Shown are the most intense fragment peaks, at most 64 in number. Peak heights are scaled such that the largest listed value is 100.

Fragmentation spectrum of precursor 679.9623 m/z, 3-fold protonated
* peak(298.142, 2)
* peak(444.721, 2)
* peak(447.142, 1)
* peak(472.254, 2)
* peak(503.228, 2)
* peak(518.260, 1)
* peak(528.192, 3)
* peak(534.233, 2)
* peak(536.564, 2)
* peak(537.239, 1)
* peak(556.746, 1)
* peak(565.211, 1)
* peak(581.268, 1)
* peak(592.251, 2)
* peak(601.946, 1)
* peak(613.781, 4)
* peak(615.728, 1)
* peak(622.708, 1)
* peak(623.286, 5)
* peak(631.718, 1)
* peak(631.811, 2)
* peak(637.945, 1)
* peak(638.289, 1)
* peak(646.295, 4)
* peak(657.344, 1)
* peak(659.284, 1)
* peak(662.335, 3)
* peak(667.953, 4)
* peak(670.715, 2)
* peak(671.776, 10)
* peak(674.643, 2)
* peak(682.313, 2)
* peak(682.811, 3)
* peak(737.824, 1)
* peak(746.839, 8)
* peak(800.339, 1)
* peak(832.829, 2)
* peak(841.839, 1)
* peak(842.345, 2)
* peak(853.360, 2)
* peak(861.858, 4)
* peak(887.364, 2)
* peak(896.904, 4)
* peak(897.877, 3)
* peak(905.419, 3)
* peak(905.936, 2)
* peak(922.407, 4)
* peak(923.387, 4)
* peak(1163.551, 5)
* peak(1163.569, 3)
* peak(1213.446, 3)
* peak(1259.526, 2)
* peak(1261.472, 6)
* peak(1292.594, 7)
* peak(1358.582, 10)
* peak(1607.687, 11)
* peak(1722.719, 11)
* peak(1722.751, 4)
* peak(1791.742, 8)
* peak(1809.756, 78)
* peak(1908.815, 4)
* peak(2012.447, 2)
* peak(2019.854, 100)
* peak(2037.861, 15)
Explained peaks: 534.233: y4 | 662.335: y5 +K | 1163.551: y9 | 1292.594: y10 +E | 682.313: y11^2+ +A | 746.839: y12^2+ +E | 1607.687: y13 +D | 1722.719: y14 +D | 861.858: y14^2+ | 1809.756: y15 +S | 1908.815: y16 +V | 638.289: y10-NH3^2+ | 737.824: y12-H2O^2+ | 853.360: y14-NH3^2+ | 1791.742: y15-H2O | 298.142: b3-H2O | 528.192: b5-H2O | 2037.861: precursor | 682.811: y11^2+ isotope
Candidates: {"EVSDDEAEEKEDKEEEK": "99%"}
Modifications: none | Formula: C81H128N20O41 | Calculated monoisotopic mass: 2036.8546 Da | Precursor error: +5.1 ppm | Explained intensity: 44% | Cleavages seen: 10 of 16 | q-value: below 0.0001 | Protein's organism: Homo sapiens

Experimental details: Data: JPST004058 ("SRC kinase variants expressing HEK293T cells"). Sample from Homo sapiens. Digested with trypsin.